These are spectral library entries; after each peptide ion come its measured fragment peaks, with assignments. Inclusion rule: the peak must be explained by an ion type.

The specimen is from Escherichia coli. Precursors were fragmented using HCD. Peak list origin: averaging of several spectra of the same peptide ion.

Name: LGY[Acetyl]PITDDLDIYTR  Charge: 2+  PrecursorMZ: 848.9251
136.08   0.65 [imm Y] / 175.12   0.32 [y1] / 294.18   0.16 [internal PIT-H2O] / 312.19   0.23 [internal PIT] / 358.18   0.16 [b3-H2O] / 439.23   0.21 [y3]
552.31   0.22 [y4] / 661.34   0.88 [y11 2+] / 667.33   0.21 [y5] / 895.45   0.15 [y7] / 1010.48   0.46 [y8] / 1011.47   0.17 [y8 isotope]
1111.53   1.00 [y9] / 1224.60   0.29 [y10] / 1321.67   0.51 [y11]
Match confidence: confident, 99%

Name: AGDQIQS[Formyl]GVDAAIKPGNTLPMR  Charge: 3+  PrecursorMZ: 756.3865
129.07   0.11 [b2] / 175.12   0.15 [y1] / 258.11   0.06 [internal DAA] / 372.15   0.30 [b4] / 403.21   0.13 [y3] / 634.86   0.07 [y12 2+]
788.41   0.14 [y7] / 868.43   0.06 [y8-NH3] / 883.45   0.08 [y17-NH3 2+] / 885.46   1.00 [y8] / 891.96   0.09 [y17 2+] / 1013.56   0.38 [y9]
1126.64   0.15 [y10] / 1197.68   0.09 [y11] / 1268.73   0.07 [y12] / 1383.74   0.06 [y13]
Match confidence: confident, 99%